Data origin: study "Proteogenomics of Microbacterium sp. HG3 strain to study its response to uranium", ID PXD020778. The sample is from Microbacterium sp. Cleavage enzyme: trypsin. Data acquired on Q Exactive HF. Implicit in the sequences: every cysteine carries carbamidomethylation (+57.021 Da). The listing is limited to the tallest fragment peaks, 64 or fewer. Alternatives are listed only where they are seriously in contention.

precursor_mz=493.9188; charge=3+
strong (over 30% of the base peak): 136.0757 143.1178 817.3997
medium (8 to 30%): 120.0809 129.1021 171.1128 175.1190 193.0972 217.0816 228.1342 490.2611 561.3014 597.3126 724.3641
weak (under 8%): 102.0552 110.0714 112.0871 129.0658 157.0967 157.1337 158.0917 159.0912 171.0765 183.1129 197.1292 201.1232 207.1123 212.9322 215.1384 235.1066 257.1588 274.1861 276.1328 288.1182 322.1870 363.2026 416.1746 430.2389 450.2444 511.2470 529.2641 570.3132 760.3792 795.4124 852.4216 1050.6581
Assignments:
| m/z | ion |
|---|---|
| 136.0757 | imm. Y |
| 175.1190 | y1 |
| 561.3014 | y5 |
| 490.2611 | y4 |
| 217.0816 | b2 |
| 724.3641 | y6 |
| 274.1861 | y2 |
| 288.1182 | b3 |
| 852.4216 | y8 |
| 158.0917 | y1-NH3 |
| 112.0871 | imm. R-NH3 |
| 529.2641 | b6 |
| 795.4124 | y7 |
| 511.2470 | b6-H2O |
| 102.0552 | imm. E |
| 257.1588 | y2-NH3 |
Proposed peptide: TDAIAGVGAYASEVR, probability 0.99
Formula: C63H102N18O23
Theoretical neutral mass: 1478.7365 Da
Bond coverage: 10 of 14
Apparently also in the isolation window: AVGYFQFR/2 at m/z 494.26, with b2 171.1128, b3 228.1342, y2 322.1870, y3 450.2444, y4 597.3126, y5 760.3792, y6 817.3997